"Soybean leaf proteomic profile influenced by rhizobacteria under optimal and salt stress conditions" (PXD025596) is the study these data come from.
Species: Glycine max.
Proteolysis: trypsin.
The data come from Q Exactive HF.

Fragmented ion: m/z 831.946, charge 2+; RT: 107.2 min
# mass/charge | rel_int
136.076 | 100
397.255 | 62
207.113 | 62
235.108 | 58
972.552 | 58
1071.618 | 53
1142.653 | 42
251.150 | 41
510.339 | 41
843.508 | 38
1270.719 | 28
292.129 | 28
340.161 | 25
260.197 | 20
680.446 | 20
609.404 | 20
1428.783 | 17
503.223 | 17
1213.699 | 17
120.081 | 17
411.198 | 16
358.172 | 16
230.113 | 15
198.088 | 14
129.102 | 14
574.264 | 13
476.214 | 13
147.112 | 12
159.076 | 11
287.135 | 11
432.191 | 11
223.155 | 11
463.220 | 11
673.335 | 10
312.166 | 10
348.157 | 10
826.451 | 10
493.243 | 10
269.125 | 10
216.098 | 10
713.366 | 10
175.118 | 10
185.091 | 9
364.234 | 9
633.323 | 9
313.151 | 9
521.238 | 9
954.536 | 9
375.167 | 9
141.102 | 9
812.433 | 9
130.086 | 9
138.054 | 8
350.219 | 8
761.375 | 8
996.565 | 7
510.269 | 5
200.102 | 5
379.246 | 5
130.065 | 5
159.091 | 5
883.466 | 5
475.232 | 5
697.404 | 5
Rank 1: YAGTGAAVEYAVLHLK
Assignment confidence: confident
PTMs: none
Calculated monoisotopic mass: 1661.8777 Da
Matched intensity: 79%
Bonds covered: 14 of 15
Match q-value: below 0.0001
Observed mass: 1661.877 Da
Order not shown by the fragments: Y1-A2
Explained peaks:
136.076: Imm-Y
397.255: y3
207.113: a2
235.108: b2
972.552: y8
1071.618: y9
1142.653: y10
251.150: int LH
510.339: y4
843.508: y7
1270.719: y12
292.129: b3
260.197: y2
680.446: y6
609.404: y5
1428.783: y14
503.223: b6-H2O
1213.699: y11
230.113: int AGT
198.088: int GTG-H2O
129.102: y1-H2O
574.264: b7-H2O
147.112: y1
159.076: int GT
287.135: int AGTG
432.191: b5-H2O
223.155: int LH-CO
463.220: int AVEY
673.335: b8-H2O
493.243: a6
216.098: int GTG
364.234: int LHL
521.238: b6
954.536: y8-H2O
375.167: b4-H2O
130.086: y1-NH3
350.219: int VLH
200.102: int GAA
379.246: y3-H2O